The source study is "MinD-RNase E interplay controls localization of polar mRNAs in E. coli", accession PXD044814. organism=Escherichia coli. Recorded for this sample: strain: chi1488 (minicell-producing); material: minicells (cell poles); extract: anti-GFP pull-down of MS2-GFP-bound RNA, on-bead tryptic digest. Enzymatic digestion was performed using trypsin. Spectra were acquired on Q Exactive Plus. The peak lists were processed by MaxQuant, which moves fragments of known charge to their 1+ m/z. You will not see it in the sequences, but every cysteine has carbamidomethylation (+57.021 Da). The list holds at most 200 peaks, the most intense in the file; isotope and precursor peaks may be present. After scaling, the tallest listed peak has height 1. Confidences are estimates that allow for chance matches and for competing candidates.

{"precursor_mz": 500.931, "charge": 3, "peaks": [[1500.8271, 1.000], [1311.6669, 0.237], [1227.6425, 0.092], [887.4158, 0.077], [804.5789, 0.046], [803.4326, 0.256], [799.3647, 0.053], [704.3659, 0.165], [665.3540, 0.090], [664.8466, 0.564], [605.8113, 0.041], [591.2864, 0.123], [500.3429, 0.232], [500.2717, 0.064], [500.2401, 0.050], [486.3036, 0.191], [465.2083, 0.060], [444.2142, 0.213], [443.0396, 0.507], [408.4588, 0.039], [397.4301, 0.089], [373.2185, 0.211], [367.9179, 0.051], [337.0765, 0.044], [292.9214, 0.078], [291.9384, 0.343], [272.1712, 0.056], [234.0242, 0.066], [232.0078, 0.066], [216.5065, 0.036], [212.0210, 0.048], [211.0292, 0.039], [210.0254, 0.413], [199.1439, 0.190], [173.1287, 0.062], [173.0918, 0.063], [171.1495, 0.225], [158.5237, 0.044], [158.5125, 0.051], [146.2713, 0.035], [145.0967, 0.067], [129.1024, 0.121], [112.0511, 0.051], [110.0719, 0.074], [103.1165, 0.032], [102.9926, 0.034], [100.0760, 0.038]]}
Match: ATTERDVNQLTPR
Estimated confidence: very high
Formula: C61H105N21O23; Share of listed intensity explained: 28%; Cleavages seen: 6 of 12; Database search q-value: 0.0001; From protein: Nitrate/nitrite response regulator protein NarL (narL, P0AF30); Position in protein: 147-159; Observed mass: 1499.771 Da; Order taken from the database: A1-T2, E4-N8, P12-R13
Annotation:
145.0967  a2
173.0918  b2
272.1712  y2
373.2185  y3
444.2142  b8 2+
486.3036  y4
605.8113  y10-NH3 2+
664.8466  y11 2+
665.3540  y11 2+ isotope
887.4158  b8
1227.6425  y10
1311.6669  y11-NH3